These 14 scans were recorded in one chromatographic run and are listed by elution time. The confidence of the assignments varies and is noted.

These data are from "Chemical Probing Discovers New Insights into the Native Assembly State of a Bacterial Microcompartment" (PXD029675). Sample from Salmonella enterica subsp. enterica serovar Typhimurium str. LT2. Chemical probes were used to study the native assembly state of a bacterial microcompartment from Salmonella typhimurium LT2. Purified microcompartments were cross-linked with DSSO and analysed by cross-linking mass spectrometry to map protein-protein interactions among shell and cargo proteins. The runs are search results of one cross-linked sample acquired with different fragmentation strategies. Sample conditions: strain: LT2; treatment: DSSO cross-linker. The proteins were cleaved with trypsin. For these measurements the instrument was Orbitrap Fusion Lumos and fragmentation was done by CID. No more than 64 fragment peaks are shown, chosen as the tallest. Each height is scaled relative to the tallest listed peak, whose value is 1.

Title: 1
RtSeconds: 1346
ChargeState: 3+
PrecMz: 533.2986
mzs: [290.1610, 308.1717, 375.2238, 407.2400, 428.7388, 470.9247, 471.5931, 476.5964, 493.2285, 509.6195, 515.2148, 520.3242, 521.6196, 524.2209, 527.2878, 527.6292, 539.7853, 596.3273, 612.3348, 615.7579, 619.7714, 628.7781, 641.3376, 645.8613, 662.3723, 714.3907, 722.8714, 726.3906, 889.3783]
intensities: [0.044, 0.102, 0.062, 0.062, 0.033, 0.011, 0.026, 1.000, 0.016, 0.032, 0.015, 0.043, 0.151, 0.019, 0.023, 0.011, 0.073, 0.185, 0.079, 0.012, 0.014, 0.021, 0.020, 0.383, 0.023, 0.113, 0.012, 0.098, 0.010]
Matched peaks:
- 375.2238: y3
- 539.7853: y9++
- 596.3273: y10++
- 645.8613: y11++
- 714.3907: y12++
- 476.5964: y12+++
- 509.6195: y13+++
- 308.1717: b3
- 407.2400: b4
- 520.3242: b5
- 612.3348: b11++
- 726.3906: b13++
- 290.1610: b3-H2O
Proposed peptide: AVHVIPRPHTDVEK - 90%
Monoisotopic mass: 1596.8736 Da; Precursor mass error: +0.2 ppm; Cleavages seen: 7 of 13; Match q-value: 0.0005

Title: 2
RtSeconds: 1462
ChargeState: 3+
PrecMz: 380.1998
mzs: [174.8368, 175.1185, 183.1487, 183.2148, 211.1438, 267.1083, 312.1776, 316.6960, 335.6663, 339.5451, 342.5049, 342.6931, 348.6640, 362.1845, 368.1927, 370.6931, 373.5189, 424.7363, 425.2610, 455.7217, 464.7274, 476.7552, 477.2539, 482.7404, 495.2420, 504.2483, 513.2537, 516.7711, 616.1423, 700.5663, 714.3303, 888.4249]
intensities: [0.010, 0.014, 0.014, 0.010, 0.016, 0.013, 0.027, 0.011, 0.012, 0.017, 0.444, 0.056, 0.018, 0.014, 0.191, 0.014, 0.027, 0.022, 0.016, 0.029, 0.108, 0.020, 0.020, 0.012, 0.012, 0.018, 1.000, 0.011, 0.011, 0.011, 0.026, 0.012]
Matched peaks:
- 175.1185: y1
- 312.1776: y2
- 425.2610: y3
- 342.6931: y6++
- 464.7274: y8++
- 513.2537: y9++
- 342.5049: y9+++
- 211.1438: b2
- 714.3303: b7
- 482.7404: b9++
- 455.7217: y8-H2O++
- 504.2483: y9-H2O++
- 183.1487: a2
Proposed peptide: IPEDASTLHR - 98%
Monoisotopic mass: 1137.5778 Da; Precursor mass error: -0.2 ppm; Cleavages seen: 6 of 9; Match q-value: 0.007

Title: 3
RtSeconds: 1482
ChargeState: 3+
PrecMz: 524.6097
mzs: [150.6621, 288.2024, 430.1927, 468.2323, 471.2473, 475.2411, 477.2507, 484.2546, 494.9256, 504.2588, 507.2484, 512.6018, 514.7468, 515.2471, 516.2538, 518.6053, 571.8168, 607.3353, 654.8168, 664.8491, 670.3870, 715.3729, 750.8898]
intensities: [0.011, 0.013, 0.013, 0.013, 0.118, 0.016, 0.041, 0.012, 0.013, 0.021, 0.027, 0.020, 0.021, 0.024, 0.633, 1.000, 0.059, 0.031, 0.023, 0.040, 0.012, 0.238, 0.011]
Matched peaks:
- 571.8168: y12++
- 607.3353: y13++
- 664.8491: y14++
- 715.3729: y15++
- 477.2507: y15+++
- 750.8898: y16++
- 430.1927: b5
- 654.8168: b15-H2O++
- 518.6053: parent-H2O+++
Proposed peptide: AATDAGAAAARNVGEVK - 90%
Monoisotopic mass: 1570.8063 Da; Precursor mass error: +0.6 ppm; Cleavages seen: 5 of 16; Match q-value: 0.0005

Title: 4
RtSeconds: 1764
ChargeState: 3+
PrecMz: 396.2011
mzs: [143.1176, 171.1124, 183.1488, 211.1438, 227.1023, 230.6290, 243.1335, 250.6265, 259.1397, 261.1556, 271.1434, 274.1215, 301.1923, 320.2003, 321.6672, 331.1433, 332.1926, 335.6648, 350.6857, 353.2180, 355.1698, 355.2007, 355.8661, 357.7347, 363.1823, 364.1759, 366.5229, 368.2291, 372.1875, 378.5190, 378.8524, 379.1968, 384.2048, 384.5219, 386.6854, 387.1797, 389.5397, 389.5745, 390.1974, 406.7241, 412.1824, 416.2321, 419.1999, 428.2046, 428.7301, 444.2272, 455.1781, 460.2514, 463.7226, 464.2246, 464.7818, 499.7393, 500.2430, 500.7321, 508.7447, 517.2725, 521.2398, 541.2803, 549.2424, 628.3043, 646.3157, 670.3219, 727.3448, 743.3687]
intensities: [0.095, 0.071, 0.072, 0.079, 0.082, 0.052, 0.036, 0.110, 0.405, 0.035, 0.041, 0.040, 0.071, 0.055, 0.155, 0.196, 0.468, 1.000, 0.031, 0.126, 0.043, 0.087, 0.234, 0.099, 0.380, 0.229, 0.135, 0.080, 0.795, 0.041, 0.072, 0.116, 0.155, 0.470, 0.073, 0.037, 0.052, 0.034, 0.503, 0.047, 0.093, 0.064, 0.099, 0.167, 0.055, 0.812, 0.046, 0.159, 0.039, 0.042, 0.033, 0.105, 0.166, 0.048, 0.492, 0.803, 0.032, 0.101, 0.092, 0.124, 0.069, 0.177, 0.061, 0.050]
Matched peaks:
- 261.1556: y2
- 332.1926: y3
- 460.2514: y4
- 230.6290: y4++
- 517.2725: y5
- 259.1397: y5++
- 646.3157: y6
- 743.3687: y7
- 372.1875: y7++
- 428.7301: y8++
- 508.7447: y9++
- 171.1124: b2
- 331.1433: b3
- 444.2272: b4
- 541.2803: b5
- 670.3219: b6
- 727.3448: b7
- 500.2430: y5-NH3
- 250.6265: y5-NH3++
- 628.3043: y6-H2O
- 363.1823: y7-H2O++
- 499.7393: y9-H2O++
- 143.1176: a2
- 416.2321: a4
- 390.1974: parent-H2O+++
- 183.1488: internal LP-CO
- 211.1438: internal LP
- 227.1023: internal PE
- 274.1215: internal C[Carbamidomethyl]L
- 412.1824: internal PEGQ
Proposed peptide: AVC[Carbamidomethyl]LPEGQANK - 99%
Monoisotopic mass: 1185.5812 Da; Precursor mass error: +0.2 ppm; Cleavages seen: 8 of 10; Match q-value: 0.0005

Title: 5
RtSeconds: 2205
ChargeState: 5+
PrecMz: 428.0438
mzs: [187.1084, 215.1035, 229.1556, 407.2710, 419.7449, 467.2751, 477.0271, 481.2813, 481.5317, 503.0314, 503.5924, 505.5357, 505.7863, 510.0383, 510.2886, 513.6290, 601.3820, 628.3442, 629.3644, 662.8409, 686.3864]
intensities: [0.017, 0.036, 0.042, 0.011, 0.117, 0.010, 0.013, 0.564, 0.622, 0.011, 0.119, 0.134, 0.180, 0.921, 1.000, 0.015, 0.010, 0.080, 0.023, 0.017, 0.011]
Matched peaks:
- 601.3820: y5
- 407.2710: y7++
- 481.2813: y12+++
- 513.6290: y13+++
- 215.1035: b2
- 187.1084: a2
Proposed peptide: VDGGLRPVREEDVIAIRNK - 90%
Monoisotopic mass: 2135.1811 Da; Precursor mass error: +0.7 ppm; Cleavages seen: 5 of 18; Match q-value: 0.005

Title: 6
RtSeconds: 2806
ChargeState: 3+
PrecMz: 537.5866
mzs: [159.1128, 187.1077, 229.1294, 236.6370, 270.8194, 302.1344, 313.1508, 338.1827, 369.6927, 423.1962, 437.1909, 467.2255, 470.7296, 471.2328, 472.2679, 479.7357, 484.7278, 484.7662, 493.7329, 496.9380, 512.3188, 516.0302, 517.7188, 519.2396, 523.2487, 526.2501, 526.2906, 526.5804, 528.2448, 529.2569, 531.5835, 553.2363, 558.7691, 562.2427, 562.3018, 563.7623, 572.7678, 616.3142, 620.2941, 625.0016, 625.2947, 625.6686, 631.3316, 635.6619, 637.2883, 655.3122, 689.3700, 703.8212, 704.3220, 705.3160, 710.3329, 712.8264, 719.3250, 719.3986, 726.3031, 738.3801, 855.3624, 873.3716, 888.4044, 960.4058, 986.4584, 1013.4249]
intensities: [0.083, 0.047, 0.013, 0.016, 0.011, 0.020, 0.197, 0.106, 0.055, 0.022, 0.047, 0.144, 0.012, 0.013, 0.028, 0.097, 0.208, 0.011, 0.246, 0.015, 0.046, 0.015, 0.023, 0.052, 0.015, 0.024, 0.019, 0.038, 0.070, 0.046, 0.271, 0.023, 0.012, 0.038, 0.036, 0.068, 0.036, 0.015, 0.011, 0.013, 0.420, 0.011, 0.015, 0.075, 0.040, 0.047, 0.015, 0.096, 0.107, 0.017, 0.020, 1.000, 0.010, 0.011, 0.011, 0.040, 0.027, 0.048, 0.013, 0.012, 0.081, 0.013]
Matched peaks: -
Proposed peptide: not identified

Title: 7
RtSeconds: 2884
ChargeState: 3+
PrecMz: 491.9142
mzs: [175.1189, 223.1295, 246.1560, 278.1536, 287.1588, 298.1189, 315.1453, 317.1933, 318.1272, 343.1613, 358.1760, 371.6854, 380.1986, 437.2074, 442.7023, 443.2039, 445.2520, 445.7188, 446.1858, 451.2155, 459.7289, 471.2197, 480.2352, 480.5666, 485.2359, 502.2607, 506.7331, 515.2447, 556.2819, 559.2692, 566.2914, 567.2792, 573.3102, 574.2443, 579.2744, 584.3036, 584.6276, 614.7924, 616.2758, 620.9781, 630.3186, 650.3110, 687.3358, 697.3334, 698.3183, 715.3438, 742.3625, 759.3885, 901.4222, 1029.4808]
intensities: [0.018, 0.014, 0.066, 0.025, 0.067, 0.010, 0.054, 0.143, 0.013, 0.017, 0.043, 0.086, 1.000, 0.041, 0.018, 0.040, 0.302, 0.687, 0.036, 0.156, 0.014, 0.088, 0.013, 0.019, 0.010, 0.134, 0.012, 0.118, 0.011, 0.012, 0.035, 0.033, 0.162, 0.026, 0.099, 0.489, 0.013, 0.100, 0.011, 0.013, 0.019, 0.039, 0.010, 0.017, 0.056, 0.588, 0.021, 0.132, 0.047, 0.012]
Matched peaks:
- 175.1189: y1
- 246.1560: y2
- 317.1933: y3
- 445.2520: y4
- 223.1295: y4++
- 573.3102: y5
- 287.1588: y5++
- 759.3885: y6
- 380.1986: y6++
- 445.7188: y7++
- 502.2607: y8++
- 566.2914: y9++
- 630.3186: y10++
- 343.1613: b3
- 471.2197: b4
- 584.3036: b5
- 715.3438: b6
- 901.4222: b7
- 1029.4808: b8
- 556.2819: y5-NH3
- 742.3625: y6-NH3
- 371.6854: y6-NH3++
- 437.2074: y7-NH3++
- 567.2792: b5-NH3
- 697.3334: b6-H2O
- 698.3183: b6-NH3
- 315.1453: internal WQ
- 318.1272: internal MW
- 443.2039: internal WQQ
- 446.1858: internal MWQ
- 485.2359: internal DQQL
- 559.2692: internal QLMW
- 574.2443: internal MWQQ
Proposed peptide: VDQQLMWQQAAR - 99%
Monoisotopic mass: 1472.7194 Da; Precursor mass error: +0.9 ppm; Cleavages seen: 10 of 11; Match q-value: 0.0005

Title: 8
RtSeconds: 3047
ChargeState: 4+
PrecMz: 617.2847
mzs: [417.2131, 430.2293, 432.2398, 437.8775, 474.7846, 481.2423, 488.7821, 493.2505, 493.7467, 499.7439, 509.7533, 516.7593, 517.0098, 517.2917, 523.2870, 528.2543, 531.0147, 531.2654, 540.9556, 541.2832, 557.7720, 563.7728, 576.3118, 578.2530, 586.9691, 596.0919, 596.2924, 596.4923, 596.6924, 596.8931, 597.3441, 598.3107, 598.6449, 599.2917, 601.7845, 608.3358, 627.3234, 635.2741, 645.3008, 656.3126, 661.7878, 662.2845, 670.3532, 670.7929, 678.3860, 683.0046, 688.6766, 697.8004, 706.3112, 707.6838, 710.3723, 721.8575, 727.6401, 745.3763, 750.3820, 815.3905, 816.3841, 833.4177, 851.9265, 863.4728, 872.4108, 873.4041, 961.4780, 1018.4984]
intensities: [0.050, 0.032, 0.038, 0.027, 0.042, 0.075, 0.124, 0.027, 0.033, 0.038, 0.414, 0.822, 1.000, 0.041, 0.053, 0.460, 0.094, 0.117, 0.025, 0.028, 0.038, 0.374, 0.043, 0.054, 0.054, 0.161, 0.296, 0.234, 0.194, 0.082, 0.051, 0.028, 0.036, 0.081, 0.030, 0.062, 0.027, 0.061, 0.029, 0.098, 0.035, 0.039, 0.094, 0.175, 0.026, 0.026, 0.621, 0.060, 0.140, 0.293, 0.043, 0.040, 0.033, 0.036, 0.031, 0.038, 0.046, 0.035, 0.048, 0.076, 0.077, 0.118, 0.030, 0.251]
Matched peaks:
- 499.7439: y9++
- 528.2543: y10++
- 563.7728: y11++
- 599.2917: y12++
- 656.3126: y13++
- 437.8775: y13+++
- 578.2530: b10++
- 635.2741: b11++
- 670.7929: b12++
- 706.3112: b13++
- 661.7878: b12-H2O++
- 662.2845: b12-NH3++
- 697.8004: b13-NH3++
Proposed peptide: LEMHIDTDEANAAGADNPHAFAR - 60%; else something unlisted - 40%

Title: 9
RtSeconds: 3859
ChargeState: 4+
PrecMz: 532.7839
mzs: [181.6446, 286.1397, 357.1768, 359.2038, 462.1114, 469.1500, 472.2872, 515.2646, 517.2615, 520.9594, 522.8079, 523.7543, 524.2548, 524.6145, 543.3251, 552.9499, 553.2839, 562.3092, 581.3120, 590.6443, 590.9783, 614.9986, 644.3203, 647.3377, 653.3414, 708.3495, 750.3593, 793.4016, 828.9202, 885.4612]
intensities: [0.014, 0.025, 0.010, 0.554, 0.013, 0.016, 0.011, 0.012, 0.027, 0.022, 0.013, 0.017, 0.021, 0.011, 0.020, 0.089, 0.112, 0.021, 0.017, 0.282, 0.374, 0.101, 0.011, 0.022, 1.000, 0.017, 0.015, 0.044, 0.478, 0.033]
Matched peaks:
- 359.2038: y3
- 472.2872: y4
- 543.3251: y5
- 524.6145: y14+++
- 562.3092: y15+++
- 614.9986: y17+++
- 653.3414: y18+++
- 286.1397: b3
- 357.1768: b4
- 644.3203: b12++
- 793.4016: b15++
- 828.9202: b16++
- 552.9499: b16+++
- 885.4612: b17++
- 590.6443: b17+++
- 553.2839: b16+++ isotope
- 590.9783: b17+++ isotope
Proposed peptide: GLDASIEHDIVHGLQALPSR - 90%
Monoisotopic mass: 2127.1073 Da; Precursor mass error: -0.4 ppm; Cleavages seen: 9 of 19; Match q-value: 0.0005

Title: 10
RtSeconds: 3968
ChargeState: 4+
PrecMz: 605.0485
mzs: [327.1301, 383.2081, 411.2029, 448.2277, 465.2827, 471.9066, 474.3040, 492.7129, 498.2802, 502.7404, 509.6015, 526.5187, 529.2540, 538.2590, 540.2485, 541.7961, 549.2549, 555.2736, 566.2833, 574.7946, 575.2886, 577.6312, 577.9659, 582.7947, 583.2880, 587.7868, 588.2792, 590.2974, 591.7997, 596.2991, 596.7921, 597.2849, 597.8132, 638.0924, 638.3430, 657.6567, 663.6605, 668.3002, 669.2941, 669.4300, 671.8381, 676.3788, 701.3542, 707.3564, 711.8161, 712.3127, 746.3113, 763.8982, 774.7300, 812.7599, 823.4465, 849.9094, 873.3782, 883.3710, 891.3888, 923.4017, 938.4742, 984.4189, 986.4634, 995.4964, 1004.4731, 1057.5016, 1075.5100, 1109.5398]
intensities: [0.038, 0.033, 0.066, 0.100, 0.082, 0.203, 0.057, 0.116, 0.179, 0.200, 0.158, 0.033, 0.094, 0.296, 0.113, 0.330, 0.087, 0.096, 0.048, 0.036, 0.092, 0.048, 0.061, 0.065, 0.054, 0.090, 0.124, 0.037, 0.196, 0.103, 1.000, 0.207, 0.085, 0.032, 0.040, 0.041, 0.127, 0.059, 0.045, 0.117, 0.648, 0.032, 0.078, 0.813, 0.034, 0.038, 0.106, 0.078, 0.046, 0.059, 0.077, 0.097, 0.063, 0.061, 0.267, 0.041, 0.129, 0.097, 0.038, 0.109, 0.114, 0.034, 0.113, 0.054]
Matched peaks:
- 669.4300: y6
- 498.2802: y9++
- 541.7961: y10++
- 671.8381: y12++
- 448.2277: y12+++
- 707.3564: y13++
- 471.9066: y13+++
- 763.8982: y14++
- 509.6015: y14+++
- 577.6312: y16+++
- 663.6605: y18+++
- 701.3542: y19+++
- 891.3888: b7
- 1004.4731: b8
- 1075.5100: b9
- 411.2029: b3-H2O
- 540.2485: b4-H2O
- 669.2941: b5-H2O
- 873.3782: b7-H2O
- 986.4634: b8-H2O
- 1057.5016: b9-H2O
- 327.1301: internal PND
- 577.9659: y16+++ isotope
Proposed peptide: EWIEEGFIAMESPNDPKPSIK - 90%
Monoisotopic mass: 2416.1621 Da; Precursor mass error: +1.2 ppm; Cleavages seen: 9 of 20; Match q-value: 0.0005

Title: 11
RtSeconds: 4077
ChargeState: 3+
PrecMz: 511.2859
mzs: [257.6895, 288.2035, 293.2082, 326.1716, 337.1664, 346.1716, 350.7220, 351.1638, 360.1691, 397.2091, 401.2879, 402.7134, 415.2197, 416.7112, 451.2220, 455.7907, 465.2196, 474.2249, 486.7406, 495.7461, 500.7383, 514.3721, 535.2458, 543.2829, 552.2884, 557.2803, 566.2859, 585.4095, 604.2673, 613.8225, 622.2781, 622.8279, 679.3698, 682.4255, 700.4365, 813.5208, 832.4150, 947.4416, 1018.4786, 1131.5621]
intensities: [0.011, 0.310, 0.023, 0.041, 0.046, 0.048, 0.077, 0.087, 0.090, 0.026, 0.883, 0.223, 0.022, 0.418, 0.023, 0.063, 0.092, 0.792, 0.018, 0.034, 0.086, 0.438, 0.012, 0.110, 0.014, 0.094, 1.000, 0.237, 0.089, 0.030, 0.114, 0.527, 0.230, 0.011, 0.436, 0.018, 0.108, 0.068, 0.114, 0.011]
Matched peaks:
- 288.2035: y2
- 401.2879: y3
- 514.3721: y4
- 257.6895: y4++
- 585.4095: y5
- 293.2082: y5++
- 700.4365: y6
- 350.7220: y6++
- 813.5208: y7
- 455.7907: y8++
- 535.2458: b4
- 622.2781: b5
- 360.1691: b6++
- 832.4150: b7
- 416.7112: b7++
- 947.4416: b8
- 474.2249: b8++
- 1018.4786: b9
- 1131.5621: b10
- 566.2859: b10++
- 622.8279: b11++
- 679.3698: b12++
- 682.4255: y6-H2O
- 604.2673: b5-H2O
- 351.1638: b6-H2O++
- 465.2196: b8-H2O++
- 500.7383: b9-H2O++
- 557.2803: b10-H2O++
- 613.8225: b11-H2O++
- 326.1716: internal PLD
- 397.2091: internal PLDA
Proposed peptide: HIHM[Oxidation]SPLDALILR - 98%
Monoisotopic mass: 1530.8341 Da; Precursor mass error: +1.2 ppm; Cleavages seen: 9 of 12; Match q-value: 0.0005

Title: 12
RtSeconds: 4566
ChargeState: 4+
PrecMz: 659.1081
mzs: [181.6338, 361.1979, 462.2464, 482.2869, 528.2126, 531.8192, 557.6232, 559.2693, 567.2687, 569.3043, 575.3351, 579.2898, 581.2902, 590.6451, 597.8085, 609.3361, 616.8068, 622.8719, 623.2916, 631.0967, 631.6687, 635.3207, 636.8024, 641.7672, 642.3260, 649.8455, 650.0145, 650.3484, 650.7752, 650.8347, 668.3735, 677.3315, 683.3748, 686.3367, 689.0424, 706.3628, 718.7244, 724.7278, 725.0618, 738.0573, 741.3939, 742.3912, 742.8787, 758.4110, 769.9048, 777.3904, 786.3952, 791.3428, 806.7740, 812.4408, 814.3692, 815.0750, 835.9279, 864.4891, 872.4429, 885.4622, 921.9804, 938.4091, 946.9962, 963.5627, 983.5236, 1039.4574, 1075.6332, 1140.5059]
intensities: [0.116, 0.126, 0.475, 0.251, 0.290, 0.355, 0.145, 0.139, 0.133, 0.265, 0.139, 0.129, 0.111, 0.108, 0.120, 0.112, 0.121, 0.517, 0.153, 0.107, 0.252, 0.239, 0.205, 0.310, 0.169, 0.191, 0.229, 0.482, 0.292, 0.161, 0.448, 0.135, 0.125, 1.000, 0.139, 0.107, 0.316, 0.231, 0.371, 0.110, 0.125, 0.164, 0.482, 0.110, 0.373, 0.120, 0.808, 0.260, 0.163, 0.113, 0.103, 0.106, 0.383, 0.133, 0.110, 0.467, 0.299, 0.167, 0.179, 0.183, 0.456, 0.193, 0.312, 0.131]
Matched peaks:
- 361.1979: y2
- 462.2464: y3
- 579.2898: y10++
- 636.8024: y11++
- 686.3367: y12++
- 742.8787: y13++
- 786.3952: y14++
- 835.9279: y15++
- 557.6232: y15+++
- 885.4622: y16++
- 590.6451: y16+++
- 983.5236: y18++
- 689.0424: y19+++
- 609.3361: y22++++
- 569.3043: b5
- 668.3735: b6
- 864.4891: b8
- 963.5627: b9
- 677.3315: y12-H2O++
- 777.3904: y14-H2O++
Proposed peptide: AQQLQVPVVVSIVDAHGTETVTWR - 90%
Monoisotopic mass: 2632.3973 Da; Precursor mass error: +2.3 ppm; Cleavages seen: 12 of 23; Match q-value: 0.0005

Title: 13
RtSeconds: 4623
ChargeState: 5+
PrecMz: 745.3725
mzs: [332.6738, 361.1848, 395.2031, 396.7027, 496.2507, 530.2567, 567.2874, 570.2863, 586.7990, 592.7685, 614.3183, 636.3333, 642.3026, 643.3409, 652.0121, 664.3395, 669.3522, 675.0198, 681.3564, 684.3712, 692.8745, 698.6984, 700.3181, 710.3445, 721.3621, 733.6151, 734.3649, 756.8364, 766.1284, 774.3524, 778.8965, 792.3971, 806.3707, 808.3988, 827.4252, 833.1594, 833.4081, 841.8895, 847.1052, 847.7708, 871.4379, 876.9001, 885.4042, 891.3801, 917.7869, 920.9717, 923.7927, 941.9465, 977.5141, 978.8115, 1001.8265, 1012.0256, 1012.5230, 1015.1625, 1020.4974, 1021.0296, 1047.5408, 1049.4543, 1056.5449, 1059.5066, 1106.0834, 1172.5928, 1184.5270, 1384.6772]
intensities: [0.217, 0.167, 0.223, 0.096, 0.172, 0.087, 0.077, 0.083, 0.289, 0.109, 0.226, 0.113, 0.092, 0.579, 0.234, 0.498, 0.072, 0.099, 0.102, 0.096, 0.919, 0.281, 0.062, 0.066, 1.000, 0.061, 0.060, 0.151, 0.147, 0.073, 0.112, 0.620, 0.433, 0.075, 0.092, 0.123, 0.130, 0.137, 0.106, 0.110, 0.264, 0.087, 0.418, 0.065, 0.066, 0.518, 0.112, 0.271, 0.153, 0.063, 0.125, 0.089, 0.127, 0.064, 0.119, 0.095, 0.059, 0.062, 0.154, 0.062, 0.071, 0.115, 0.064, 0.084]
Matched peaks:
- 395.2031: y3
- 496.2507: y4
- 567.2874: y5
- 664.3395: y6
- 332.6738: y6++
- 721.3621: y7
- 361.1848: y7++
- 792.3971: y8
- 396.7027: y8++
- 1184.5270: y11
- 592.7685: y11++
- 642.3026: y12++
- 756.8364: y14++
- 806.3707: y15++
- 841.8895: y16++
- 885.4042: y17++
- 941.9465: y18++
- 1059.5066: b10
- 530.2567: b10++
- 1172.5928: b11
- 586.7990: b11++
- 643.3409: b12++
- 692.8745: b13++
- 778.8965: b15++
- 871.4379: b17++
- 920.9717: b18++
- 977.5141: b19++
- 1021.0296: b20++
- 1056.5449: b21++
- 1106.0834: b22++
- 1384.6772: b27++
- 876.9001: y17-NH3++
- 1012.0256: b20-H2O++
- 1012.5230: b20-NH3++
- 1047.5408: b21-H2O++
Proposed peptide: LTGDYLHTSAIIVGDGQVLSAVNDVNDYAGPATGYR - 99%
Monoisotopic mass: 3721.8224 Da; Precursor mass error: +1.0 ppm; Cleavages seen: 20 of 35; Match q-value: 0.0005

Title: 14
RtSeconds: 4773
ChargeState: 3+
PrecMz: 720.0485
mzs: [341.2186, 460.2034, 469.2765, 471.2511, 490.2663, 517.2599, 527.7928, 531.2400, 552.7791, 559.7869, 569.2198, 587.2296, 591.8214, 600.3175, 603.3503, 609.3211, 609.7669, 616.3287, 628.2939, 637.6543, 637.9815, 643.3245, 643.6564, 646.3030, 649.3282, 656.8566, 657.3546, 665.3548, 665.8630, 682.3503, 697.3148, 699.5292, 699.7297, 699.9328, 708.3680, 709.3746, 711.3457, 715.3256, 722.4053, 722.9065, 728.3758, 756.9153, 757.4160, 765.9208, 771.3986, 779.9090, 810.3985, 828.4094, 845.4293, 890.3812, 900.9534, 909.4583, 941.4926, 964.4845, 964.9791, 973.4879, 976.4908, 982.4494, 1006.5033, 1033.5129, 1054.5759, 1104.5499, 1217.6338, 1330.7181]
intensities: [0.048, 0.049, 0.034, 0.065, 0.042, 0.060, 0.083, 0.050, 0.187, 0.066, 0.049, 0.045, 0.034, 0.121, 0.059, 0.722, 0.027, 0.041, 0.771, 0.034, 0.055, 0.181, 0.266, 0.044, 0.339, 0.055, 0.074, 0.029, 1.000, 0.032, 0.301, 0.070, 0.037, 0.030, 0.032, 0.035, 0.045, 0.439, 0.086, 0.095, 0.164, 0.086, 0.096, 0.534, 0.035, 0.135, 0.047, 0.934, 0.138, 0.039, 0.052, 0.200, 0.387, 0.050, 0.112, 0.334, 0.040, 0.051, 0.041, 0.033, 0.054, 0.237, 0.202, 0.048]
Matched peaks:
- 1217.6338: y10
- 609.3211: y10++
- 1330.7181: y11
- 665.8630: y11++
- 765.9208: y13++
- 628.2939: b6
- 828.4094: b8
- 941.4926: b9
- 1006.5033: b18++
- 600.3175: y10-H2O++
- 656.8566: y11-H2O++
- 657.3546: y11-NH3++
- 756.9153: y13-H2O++
- 810.3985: b8-H2O
- 757.4160: y13-H2O++ isotope
Proposed peptide: DVEGNLVTLHRTYLTQNGK - 40%; else something unlisted - 60%